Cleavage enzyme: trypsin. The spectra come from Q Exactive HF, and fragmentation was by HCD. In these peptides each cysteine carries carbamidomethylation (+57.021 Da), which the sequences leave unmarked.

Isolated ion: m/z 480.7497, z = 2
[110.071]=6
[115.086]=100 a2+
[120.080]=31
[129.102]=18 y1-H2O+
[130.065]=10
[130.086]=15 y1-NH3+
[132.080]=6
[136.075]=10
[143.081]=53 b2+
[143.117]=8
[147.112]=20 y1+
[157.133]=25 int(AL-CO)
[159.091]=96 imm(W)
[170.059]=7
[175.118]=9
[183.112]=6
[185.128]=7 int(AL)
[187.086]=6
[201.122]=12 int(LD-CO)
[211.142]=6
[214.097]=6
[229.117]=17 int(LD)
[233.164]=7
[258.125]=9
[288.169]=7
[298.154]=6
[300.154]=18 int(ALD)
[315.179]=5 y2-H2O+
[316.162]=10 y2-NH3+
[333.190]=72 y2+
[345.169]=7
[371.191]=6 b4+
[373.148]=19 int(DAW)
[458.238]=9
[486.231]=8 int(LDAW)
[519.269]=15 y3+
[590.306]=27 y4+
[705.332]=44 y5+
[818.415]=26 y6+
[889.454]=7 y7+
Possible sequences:
#1 AALDAWWK: 65%
#2 AAIDAWWK: 35%
Precursor neutral mass: 959.485 Da